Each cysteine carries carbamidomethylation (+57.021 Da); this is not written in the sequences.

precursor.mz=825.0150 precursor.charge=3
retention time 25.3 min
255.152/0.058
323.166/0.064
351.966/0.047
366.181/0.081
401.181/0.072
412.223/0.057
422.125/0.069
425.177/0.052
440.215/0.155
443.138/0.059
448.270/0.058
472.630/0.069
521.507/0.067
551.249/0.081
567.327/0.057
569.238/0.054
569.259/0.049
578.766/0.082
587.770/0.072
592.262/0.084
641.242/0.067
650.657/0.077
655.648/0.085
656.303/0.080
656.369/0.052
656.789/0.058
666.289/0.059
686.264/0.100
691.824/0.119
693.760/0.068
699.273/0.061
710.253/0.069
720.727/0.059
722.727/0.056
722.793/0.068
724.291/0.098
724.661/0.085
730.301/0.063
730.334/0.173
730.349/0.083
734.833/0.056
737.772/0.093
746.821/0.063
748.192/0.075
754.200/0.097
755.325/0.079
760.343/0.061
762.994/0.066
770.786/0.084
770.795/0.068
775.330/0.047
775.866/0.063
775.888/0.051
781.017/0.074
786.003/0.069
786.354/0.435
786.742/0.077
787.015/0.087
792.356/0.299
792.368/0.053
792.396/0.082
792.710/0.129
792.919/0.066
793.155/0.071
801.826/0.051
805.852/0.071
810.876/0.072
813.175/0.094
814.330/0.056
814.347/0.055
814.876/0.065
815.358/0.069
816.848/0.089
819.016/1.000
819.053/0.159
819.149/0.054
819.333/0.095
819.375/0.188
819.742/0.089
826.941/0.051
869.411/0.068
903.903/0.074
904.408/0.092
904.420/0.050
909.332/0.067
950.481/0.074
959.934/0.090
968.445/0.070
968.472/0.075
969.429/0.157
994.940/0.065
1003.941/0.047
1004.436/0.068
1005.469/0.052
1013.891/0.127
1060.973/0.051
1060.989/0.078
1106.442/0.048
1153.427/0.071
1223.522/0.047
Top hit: EGS[Phospho]LAEADHTAHEEMEAHTTVK, probability 90%
Modifications: phosphorylation on S3
Formula: C98H154N29O42PS
Calculated monoisotopic mass: 2472.0264 Da
Precursor mass error: -1.3 ppm
Share of listed intensity explained: 33%
Protein: SAFB-like transcription modulator (SLTM, Q9NWH9)
Location: 215-236
Precursor neutral mass: 2472.023 Da
Residues whose order the peaks leave open: E1-G2, S3-L4, A7-D8, H9-T10, E13-E16, A17-H18, T19-K22
Fragment matches: 425.18 -> internal ADHT, 440.22 -> b5-H3PO4, 448.27 -> y4, 567.33 -> y5-H2O, 569.26 -> b6-H3PO4, 578.77 -> y10-H2O(2+), 587.77 -> y10(2+), 641.24 -> b12-H2O(2+), 656.30 -> y11(2+), 656.37 -> y6, 691.82 -> y12(2+), 730.30 -> b14-H3PO4(2+), 755.33 -> b8-H3PO4, 762.99 -> y20(3+), 792.36 -> precursor-H3PO4(3+), 810.88 -> y14(2+), 819.02 -> precursor-H2O(3+), 819.33 -> precursor-NH3(3+), 903.90 -> y16(2+), 904.41 -> y16(2+) 13C, 909.33 -> b16(2+), 968.45 -> y17(2+), 994.94 -> y18-H2O(2+), 1003.94 -> y18(2+), 1004.44 -> y18(2+) 13C

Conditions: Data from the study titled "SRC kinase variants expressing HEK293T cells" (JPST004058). Species sampled: Homo sapiens. Conditions of this sample: strain: HEK293T; material: cell lysate; extract: TiO2 phosphopeptide enrichment; genotype: GFP only (control). Proteolysis: trypsin.